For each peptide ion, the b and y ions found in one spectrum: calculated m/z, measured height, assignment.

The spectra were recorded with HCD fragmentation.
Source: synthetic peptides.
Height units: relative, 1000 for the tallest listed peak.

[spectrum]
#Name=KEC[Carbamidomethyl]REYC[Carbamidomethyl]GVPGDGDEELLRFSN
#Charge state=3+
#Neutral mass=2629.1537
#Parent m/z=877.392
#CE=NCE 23
1448.665;115 y13
1351.612;17 y12
1294.591;13 y11
1251.537;22 y21^2
1249.557;12 b21^2
1187.015;22 y20^2
1182.503;321 b9
1179.564;60 y10
1132.507;17 b19^2
1122.543;15 y9
1083.435;13 b8
1054.457;23 b18^2
1026.413;10 b7
1007.516;53 y8
997.915;23 b17^2
941.373;37 b16^2
866.383;17 b6
812.330;80 b14^2
774.370;23 y14^2
754.816;10 b13^2
749.430;28 y6
726.306;157 b12^2
724.836;1000 y13^2
668.792;33 b11^2
640.282;40 b10^2
636.346;43 y5
591.755;949 b9^2
574.277;8 b4
542.221;83 b8^2
523.262;49 y4
513.710;31 b7^2
367.161;22 y3
220.093;14 y2
133.061;23 y1

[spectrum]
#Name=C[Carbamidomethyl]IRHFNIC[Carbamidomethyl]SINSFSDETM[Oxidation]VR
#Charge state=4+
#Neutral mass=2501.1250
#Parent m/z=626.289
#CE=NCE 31
941.477;196 b7
853.372;1000 y7
828.393;82 b6
766.340;471 y6
751.853;486 b12^2
708.337;657 b11^2
651.316;524 b10^2
651.313;524 y5
594.774;544 b9^2
567.282;73 b4
551.258;287 b8^2
522.270;387 y4
501.571;158 b12^3
471.242;308 b7^2
421.223;176 y3
414.700;330 b6^2
274.187;77 y2
175.119;223 y1

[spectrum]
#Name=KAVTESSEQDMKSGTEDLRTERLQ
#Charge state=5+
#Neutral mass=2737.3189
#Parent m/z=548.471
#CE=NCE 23
832.425;76 y14^2
832.405;76 b8
766.905;47 y13^2
737.350;703 y19^3
732.015;109 b20^3
708.339;706 y18^3
703.362;218 b7
702.857;161 y12^2
679.329;515 y17^3
659.341;84 y11^2
636.314;1000 y16^3
616.330;203 b6
593.628;410 y15^3
580.307;88 y9^2
555.286;267 y14^3
529.298;463 b5
527.247;116 b15^3
515.786;35 y8^2
511.606;40 y13^3
458.272;582 y7^2
400.255;187 b4
308.669;60 b6^2
299.208;133 b3
200.139;34 b2
147.076;226 y1

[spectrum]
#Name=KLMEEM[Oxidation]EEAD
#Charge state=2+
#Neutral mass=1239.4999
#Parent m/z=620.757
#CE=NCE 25
1107.470;215 b9
1036.433;999 b8
999.328;26 y8
907.390;412 b7
868.288;31 y7
778.347;277 b6
739.245;43 y6
631.312;197 b5
610.202;65 y5
554.238;460 b9^2
518.720;723 b8^2
502.269;246 b4
463.167;53 y4
454.199;220 b7^2
389.677;59 b6^2
373.227;269 b3
334.124;69 y3
242.186;116 b2
205.082;1000 y2
134.045;453 y1

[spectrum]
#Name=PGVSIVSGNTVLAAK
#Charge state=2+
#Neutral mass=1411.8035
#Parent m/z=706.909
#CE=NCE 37
1315.758;21 y14
1159.668;155 y12
1124.631;18 b12
1072.636;96 y11
959.552;376 y10
912.479;56 b10
860.484;390 y9
773.452;175 y8
716.430;29 y7
602.387;67 y6
553.334;67 b6
501.340;92 y5
454.266;147 b5
402.271;343 y4
341.182;433 b4
289.187;218 y3
254.150;525 b3
218.150;159 y2
155.081;1000 b2
147.113;271 y1

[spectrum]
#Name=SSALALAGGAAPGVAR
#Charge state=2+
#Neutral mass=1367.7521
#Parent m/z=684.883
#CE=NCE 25
1010.574;210 y12
939.537;357 y11
870.468;93 b11
826.453;672 y10
799.431;101 b10
755.416;1000 y9
728.394;26 b9
698.394;288 y8
671.372;52 b8
641.373;109 y7
641.367;109 y15^2
614.351;189 b7
570.336;216 y6
543.314;196 b6
499.299;306 y5
430.230;227 b5
359.193;88 b4
246.156;25 y2
246.108;56 b3

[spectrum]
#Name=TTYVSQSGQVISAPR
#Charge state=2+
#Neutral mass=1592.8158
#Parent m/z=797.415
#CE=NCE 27
1391.728;78 y13
1228.664;220 y12
1129.596;1000 y11
1051.505;41 b10
1042.564;292 y10
914.505;566 y9
827.473;362 y8
770.452;43 y7
767.357;30 b7
696.367;78 y13^2
680.325;33 b6
642.393;137 y6
614.836;35 y12^2
565.302;68 y11^2
552.266;45 b5
543.325;190 y5
521.786;37 y10^2
465.234;135 b4
430.241;240 y4
366.166;298 b3
343.209;107 y3
272.172;165 y2
203.103;82 b2

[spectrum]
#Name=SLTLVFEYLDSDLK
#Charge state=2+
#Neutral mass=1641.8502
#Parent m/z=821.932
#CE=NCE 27
1442.741;119 y12
1341.694;144 y11
1228.610;425 y10
1129.541;1000 y9
1066.582;8 b9
982.473;260 y8
953.498;16 b8
853.430;216 y7
790.435;23 b7
721.874;14 y12^2
690.367;96 y6
661.392;20 b6
614.808;17 y10^2
577.283;122 y5
565.274;20 y9^2
514.324;108 b5
462.256;84 y4
415.255;178 b4
375.224;16 y3
302.171;229 b3
260.197;38 y2
201.123;141 b2
147.113;32 y1

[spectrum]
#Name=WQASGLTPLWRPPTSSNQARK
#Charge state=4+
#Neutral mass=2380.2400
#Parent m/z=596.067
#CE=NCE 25
998.540;12 y18^2
955.024;32 y17^2
926.513;13 y16^2
869.971;221 y15^2
819.447;1000 y14^2
790.417;13 y7
770.921;62 y13^2
732.394;63 y20^3
714.379;148 y12^2
689.708;372 y19^3
666.029;93 y18^3
637.018;51 y17^3
621.339;55 y11^2
618.011;11 y16^3
616.353;30 y5
580.316;231 y15^3
546.634;500 y14^3
543.289;41 y10^2
473.214;12 b4
386.182;95 b3
374.251;18 y3
352.196;7 y6^2
315.145;382 b2
187.629;7 y3^2
147.113;22 y1

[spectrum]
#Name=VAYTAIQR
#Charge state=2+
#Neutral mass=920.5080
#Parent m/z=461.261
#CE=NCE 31
822.447;431 y7
751.410;1000 y6
588.346;614 y5
487.299;430 y4
435.224;12 b4
416.262;154 y3
376.208;52 y6^2
334.176;30 b3
303.178;61 y2
294.677;6 y5^2
175.119;80 y1
171.113;309 b2

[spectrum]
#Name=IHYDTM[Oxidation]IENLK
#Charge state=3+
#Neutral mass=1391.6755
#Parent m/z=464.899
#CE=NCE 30
777.324;260 b6
630.288;448 b5
616.366;1000 y5
529.241;215 b4
503.282;853 y4
414.214;78 b3
382.205;68 y6^2
374.240;300 y3
260.197;216 y2
251.150;604 b2
147.113;473 y1